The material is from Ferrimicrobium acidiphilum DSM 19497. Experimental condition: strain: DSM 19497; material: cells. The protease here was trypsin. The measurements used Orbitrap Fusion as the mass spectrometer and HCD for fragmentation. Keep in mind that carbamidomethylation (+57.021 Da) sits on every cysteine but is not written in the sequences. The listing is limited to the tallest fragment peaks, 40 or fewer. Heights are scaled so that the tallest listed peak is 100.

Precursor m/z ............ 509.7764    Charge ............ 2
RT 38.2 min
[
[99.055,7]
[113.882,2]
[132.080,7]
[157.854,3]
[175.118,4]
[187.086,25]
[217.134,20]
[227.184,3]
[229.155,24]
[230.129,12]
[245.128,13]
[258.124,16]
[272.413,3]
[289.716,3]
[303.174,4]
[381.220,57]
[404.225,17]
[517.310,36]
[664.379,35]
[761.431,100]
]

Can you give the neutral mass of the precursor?
1017.538 Da; that is (m/z − 1.00728) times 2.

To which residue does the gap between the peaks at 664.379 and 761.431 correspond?
That is a gap of 97.052, so it matches proline (P) (residue mass 97.053).

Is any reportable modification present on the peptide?
The answer is no.

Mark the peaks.
y1 +R: 175.118
y3 +GA: 303.174
y4 +T: 404.225
y5 +L: 517.310
y6 +F: 664.379
y7 +P: 761.431
y7^2: 381.220
b2 +AW: 258.124
a2: 230.129
internal PF-CO: 217.134
internal PF: 245.128

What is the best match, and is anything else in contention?
AWPFLTGAR
Match probability: 99%
Lower-ranked matches: none found

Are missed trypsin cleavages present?
Zero.